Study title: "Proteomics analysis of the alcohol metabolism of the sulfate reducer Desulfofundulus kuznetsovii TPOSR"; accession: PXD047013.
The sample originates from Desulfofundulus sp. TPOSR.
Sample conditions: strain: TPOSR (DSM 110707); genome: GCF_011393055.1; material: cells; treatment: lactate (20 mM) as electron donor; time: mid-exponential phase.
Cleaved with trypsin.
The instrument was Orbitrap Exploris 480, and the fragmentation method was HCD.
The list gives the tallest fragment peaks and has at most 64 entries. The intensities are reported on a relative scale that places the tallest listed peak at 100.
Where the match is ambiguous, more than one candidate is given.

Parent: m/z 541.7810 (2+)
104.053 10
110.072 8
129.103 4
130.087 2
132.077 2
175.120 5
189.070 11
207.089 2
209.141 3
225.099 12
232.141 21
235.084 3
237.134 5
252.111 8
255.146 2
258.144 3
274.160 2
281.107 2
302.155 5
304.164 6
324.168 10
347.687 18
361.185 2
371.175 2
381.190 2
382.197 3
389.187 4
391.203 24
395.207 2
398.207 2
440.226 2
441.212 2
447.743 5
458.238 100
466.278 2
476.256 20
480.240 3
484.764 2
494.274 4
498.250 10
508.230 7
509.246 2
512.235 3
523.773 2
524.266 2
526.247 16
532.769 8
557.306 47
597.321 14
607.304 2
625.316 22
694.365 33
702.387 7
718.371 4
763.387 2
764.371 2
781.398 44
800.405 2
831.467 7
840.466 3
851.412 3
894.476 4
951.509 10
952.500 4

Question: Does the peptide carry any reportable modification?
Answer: None to report.

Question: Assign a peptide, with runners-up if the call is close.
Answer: MGISHVPEGR (90%)

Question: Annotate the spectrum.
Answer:
* 175.120 = y1
* 232.141 = y2
* 361.185 = y3
* 458.238 = y4
* 557.306 = y5
* 694.365 = y6
* 347.687 = y6^2
* 781.398 = y7
* 391.203 = y7^2
* 894.476 = y8
* 447.743 = y8^2
* 951.509 = y9
* 476.256 = y9^2
* 189.070 = b2
* 302.155 = b3
* 389.187 = b4
* 526.247 = b5
* 625.316 = b6
* 851.412 = b8
* 440.226 = y4-H2O
* 441.212 = y4-NH3
* 763.387 = y7-H2O
* 764.371 = y7-NH3
* 382.197 = y7-H2O^2
* 371.175 = b4-H2O
* 508.230 = b5-H2O
* 607.304 = b6-H2O
* 274.160 = a3
* 498.250 = a5
* 597.321 = a6
* 532.769 = precursor-H2O^2
* 207.089 = internal-SH-H2O
* 209.141 = internal-HV-CO
* 225.099 = internal-SH
* 237.134 = internal-HV
* 258.144 = internal-GIS
* 324.168 = internal-SHV
* 395.207 = internal-GISH
* 104.053 = imm. M
* 110.072 = imm. H

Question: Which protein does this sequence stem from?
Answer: ATP-binding cassette domain-containing protein (GFC01_16440, A0A6N7IUL6, Desulfofundulus thermobenzoicus), residues 77 to 86; the same sequence is also encoded elsewhere (other genes: 1).

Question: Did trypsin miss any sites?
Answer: Count: 0.

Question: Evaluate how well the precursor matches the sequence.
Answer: The error is +12.5 ppm relative to the theoretical m/z of 541.7742.